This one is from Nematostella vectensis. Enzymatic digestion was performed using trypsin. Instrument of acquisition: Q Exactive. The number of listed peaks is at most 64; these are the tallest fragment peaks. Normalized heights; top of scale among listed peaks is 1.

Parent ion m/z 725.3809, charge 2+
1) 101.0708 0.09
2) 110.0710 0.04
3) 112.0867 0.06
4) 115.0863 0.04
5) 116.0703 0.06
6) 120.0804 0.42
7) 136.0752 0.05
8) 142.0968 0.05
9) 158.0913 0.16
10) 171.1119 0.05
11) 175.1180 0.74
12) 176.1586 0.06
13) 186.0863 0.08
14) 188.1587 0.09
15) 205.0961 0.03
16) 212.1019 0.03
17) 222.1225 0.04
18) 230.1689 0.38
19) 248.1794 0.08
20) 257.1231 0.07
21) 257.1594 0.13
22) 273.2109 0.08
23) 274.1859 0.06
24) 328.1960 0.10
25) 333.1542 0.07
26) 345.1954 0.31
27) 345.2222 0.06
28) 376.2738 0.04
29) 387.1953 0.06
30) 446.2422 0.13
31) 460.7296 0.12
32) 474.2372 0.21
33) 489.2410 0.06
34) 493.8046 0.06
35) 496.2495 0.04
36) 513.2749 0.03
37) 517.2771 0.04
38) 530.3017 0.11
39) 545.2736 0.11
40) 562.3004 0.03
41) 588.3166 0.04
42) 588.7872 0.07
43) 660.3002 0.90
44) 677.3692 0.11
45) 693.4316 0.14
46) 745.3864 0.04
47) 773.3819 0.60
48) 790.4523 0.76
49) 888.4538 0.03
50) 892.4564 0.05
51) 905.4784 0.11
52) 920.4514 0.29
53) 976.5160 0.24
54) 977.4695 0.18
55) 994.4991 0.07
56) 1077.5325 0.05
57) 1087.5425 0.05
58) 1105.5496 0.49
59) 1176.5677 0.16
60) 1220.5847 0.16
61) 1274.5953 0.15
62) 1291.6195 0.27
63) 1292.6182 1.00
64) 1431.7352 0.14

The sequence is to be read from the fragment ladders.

The precursor ion (m/z 725.3809, charge 2+) has a neutral mass of 1448.747 Da.

Reading from the C-terminal end, the y series starts at water plus a proton (19.018):
y1 175.1180: +156.1002 = R
y2 274.1859: +99.0679 = V
y3 345.2222: +71.0363 = A
y5 530.3017: +185.0795 = a mass that would fit A + N, or G + Q
y6 677.3692: +147.0675 = F
y7 790.4523: +113.0831 = L/I
y8 905.4784: +115.0261 = D
y9 976.5160: +71.0376 = A
How far from the last y ion to MH+? 473.24 = a mass that would fit D + E, or M(+15.99) + P, after taking off the terminal +229.16

b series, N-terminal end first, starting from the mass of a proton (1.007):
b1 345.1954: +344.1881 = D with the terminal +229.16
b2 474.2372: +129.0418 = E
b3 545.2736: +71.0364 = A
b4 660.3002: +115.0266 = D
b5 773.3819: +113.0817 = L/I
b6 920.4514: +147.0695 = F
b7 977.4695: +57.0181 = G
b9 1176.5677: +199.0982 = a mass that would fit A + Q
Subtracting water and the last b ion from MH+: 255.18 = a mass that would fit R + V

Between the cleavages of b 977.4695 and y 345.2222, by the precursor mass: 128.07 = Q

The matched peptide reads [TMT6plex]-DEADLFGQAVR and has a calculated mass of 1448.746 Da. The mass differences alone cannot distinguish L from I.

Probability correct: 99%
Fragment matches: 175.1180 [y1]; 274.1859 [y2]; 345.2222 [y3]; 530.3017 [y5]; 677.3692 [y6]; 790.4523 [y7]; 905.4784 [y8]; 976.5160 [y9]; 345.1954 [b1]; 474.2372 [b2]; 545.2736 [b3]; 660.3002 [b4]; 773.3819 [b5]; 920.4514 [b6]; 977.4695 [b7]; 1176.5677 [b9]; 158.0913 [y1-NH3]; 257.1594 [y2-NH3]; 328.1960 [y3-NH3]; 513.2749 [y5-NH3]; 888.4538 [y8-NH3]; 1087.5425 [y10-H2O]; 446.2422 [a2]; 517.2771 [a3]; 745.3864 [a5]; 892.4564 [a6]; 171.1119 [internal-AV]; 186.0863 [internal-GQ]; 205.0961 [internal-FG]; 257.1231 [internal-GQA]; 333.1542 [internal-FGQ]; 101.0708 [Imm-Q]; 112.0867 [Imm-R-NH3]; 120.0804 [Imm-F]; 230.1689 [whole tag]